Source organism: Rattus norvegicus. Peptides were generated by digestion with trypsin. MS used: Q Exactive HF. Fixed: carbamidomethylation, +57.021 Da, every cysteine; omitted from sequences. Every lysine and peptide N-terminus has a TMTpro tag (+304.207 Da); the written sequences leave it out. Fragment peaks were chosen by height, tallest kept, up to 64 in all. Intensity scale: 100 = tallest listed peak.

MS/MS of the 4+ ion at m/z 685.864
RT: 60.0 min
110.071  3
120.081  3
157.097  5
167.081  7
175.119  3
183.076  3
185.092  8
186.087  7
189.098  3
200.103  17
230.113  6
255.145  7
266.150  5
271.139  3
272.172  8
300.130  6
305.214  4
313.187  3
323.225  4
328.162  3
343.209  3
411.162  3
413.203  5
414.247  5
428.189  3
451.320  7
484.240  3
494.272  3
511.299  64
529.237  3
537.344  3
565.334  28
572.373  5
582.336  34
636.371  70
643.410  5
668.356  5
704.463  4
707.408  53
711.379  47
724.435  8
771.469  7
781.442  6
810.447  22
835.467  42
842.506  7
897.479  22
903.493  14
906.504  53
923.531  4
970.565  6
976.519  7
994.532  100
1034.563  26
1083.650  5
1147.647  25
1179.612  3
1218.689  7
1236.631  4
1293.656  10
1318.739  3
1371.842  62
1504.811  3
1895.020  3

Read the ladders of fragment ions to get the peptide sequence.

Precursor at m/z 685.864 and 4+, hence neutral mass 2739.427 Da.

y ladder, read from the C-terminal end, beginning with water plus a proton (19.018):
y1 175.119: +156.101 = R
y2 272.172: +97.053 = P
y3 343.209: +71.037 = A
y4 414.247: +71.038 = A
y5 511.299: +97.052 = P
y6 582.336: +71.037 = A
y7 711.379: +129.043 = E
y8 810.447: +99.068 = V
y9 897.479: +87.032 = S
y10 994.532: +97.053 = P
y12 1179.612: +185.080 = tentatively A + N, or G + Q, order unknown
y13 1236.631: +57.019 = G
y14 1293.656: +57.025 = G
Interval from the last y ion to the full peptide (MH+): 1446.78 = a gap, left open

For the b series, read from the N-terminus and start from a proton (1.007):
b2 565.334: +564.327 = tentatively L/I + M(+15.99), or P + Y, after taking off the terminal +304.21, order unknown
b3 636.371: +71.037 = A
b4 707.408: +71.037 = A
b5 835.467: +128.059 = Q
b6 906.504: +71.037 = A
b7 1034.563: +128.059 = Q
b8 1147.647: +113.084 = L/I
b9 1218.689: +71.042 = A
b? 1504.811: +286.122 = a gap, left open

Across the two ladders, b 1218.689 to the complement of y 1293.656: 229.10 = tentatively Q + T, order unknown

So far the sequence reads [gap 564.327]AAQAQLA[gap 229.10]GG[gap 185.080]PSVEAPAAPR, with masses in place of the unread parts. L is written for L/I.

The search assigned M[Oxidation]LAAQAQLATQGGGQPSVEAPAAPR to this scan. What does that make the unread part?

564.327 = [TMTpro]-M[Oxidation]L (calculated 564.327)
229.10 = TQ (calculated 229.106)
185.080 = GQ (calculated 185.080)
The peptide's calculated mass is 2739.430 Da.

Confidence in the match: near certain, 99%
Assigned peaks: y10 at 994.532 | b3 at 636.371 | y5 at 511.299 | b4 at 707.408 | b6 at 906.504 | y7 at 711.379 | b5 at 835.467 | y6 at 582.336 | b2 at 565.334 | b7 at 1034.563 | b8 at 1147.647 | y9 at 897.479 | y8 at 810.447 | AQ internal at 200.103 | y14 at 1293.656 | y2 at 272.172 | PS internal at 185.092 | y2-NH3 at 255.145 | y10-H2O at 976.519 | PS-H2O internal at 167.081 | QG internal at 186.087 | b5-CH4SO at 771.469 | b6-CH4SO at 842.506 | b9 at 1218.689 | b7-CH4SO at 970.565 | TQ internal at 230.113 | QGGG internal at 300.130 | b3-CH4SO at 572.373 | PSVE internal at 413.203 | PS-CO internal at 157.097 | y4 at 414.247 | b4-CH4SO at 643.410 | b8-CH4SO at 1083.650 | tag ion at 305.214 | y13 at 1236.631 | y1 at 175.119 | AQL internal at 313.187 | PSVEA internal at 484.240 | AAQ internal at 271.139 | y3 at 343.209 | QAQ internal at 328.162 | y12 at 1179.612 | b12 at 1504.811 | y5-NH3 at 494.272 | a2 at 537.344